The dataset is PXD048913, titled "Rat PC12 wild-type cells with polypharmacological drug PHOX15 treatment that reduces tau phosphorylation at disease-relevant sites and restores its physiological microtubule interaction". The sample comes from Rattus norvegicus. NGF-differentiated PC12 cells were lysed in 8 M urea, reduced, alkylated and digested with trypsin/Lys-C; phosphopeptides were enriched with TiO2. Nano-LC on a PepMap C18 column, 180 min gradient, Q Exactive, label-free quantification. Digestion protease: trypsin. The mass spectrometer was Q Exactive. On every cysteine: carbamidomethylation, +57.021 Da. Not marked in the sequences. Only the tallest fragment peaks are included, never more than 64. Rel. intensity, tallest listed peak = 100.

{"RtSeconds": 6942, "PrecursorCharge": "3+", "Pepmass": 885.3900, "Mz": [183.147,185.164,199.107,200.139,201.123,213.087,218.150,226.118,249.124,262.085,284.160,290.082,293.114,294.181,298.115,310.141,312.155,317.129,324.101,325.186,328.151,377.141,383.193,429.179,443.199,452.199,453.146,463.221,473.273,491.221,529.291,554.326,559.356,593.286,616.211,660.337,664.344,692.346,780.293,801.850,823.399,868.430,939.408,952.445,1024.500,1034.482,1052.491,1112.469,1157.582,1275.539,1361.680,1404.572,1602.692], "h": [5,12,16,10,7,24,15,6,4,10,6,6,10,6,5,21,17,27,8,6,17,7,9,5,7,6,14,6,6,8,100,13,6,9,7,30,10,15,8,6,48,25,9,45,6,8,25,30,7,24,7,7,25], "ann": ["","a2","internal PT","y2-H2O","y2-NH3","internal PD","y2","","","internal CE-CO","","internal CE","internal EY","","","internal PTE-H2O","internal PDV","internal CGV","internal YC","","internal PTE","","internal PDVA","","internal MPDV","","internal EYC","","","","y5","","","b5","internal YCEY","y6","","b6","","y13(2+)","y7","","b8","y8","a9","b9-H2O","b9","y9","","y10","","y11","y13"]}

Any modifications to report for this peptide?
No modification to report.

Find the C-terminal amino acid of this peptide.
Lysine, i.e. K.

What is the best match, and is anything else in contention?
VLYCGVCSLPTEYCEYMPDVAK
P(correct): 0.99
Also possible: n/a